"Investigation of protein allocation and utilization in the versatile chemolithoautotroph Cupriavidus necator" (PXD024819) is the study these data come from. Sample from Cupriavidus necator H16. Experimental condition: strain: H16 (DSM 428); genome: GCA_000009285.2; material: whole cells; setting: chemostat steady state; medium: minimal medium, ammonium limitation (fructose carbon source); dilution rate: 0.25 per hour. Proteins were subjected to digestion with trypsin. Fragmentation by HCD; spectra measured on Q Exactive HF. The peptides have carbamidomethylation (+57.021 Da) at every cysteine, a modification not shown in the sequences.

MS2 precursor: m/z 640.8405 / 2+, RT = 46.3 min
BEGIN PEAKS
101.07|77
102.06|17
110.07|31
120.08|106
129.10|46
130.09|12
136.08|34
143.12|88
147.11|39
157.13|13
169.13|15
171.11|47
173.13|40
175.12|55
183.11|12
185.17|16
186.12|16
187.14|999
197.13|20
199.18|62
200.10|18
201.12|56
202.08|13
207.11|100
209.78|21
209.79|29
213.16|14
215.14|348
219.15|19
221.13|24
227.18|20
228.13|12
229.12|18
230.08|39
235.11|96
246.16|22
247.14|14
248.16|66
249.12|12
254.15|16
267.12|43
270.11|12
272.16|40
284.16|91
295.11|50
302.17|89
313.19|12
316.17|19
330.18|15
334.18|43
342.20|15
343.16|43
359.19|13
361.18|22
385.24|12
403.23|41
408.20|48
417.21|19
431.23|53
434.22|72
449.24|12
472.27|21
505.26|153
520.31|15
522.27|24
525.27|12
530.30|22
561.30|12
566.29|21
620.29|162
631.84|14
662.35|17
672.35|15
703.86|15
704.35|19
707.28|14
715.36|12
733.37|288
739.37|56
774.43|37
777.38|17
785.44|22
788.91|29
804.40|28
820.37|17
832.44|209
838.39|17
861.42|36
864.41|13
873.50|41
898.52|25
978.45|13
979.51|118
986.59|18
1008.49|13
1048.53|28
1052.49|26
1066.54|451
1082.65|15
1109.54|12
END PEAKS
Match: TLSFVLDAGETK
Reliability: secure
Other possibilities: none found
Chemical formula: C57H93N13O20
Monoisotopic mass: 1279.6660 Da
Mass error: +0.4 ppm
Share of listed intensity explained: 70%
Bonds covered: 9 of 11
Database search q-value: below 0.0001
Protein: DUF2846 domain-containing protein (H16_A3383, Q0K6B9)
Taxon: Cupriavidus necator
Measured neutral mass: 1279.666 Da
Residues the ladder does not order: T1-L2, G9-E10
Assigned peaks:
187.14: a2
1066.54: y10
215.14: b2
733.37: y7
832.44: y8
620.29: y6
505.26: y5
979.51: y9
120.08: immonium F
207.11: SF-CO internal
235.11: SF internal
284.16: b3-H2O
302.17: b3
434.22: y4
248.16: y2
201.12: LS internal
431.23: b4-H2O
129.10: y1-H2O
334.18: SFV internal
173.13: LS-CO internal
147.11: y1
1048.53: y10-H2O
530.30: b5-H2O
197.13: b2-H2O
219.15: FV-CO internal
316.17: SFV-H2O internal
229.12: LD internal
102.06: immonium E
185.17: VL-CO internal
247.14: FV internal
213.16: VL internal
631.84: p-H2O 2+
359.19: y3-H2O
715.36: y7-H2O
130.09: y1-NH3
183.11: LS-H2O internal
449.24: b4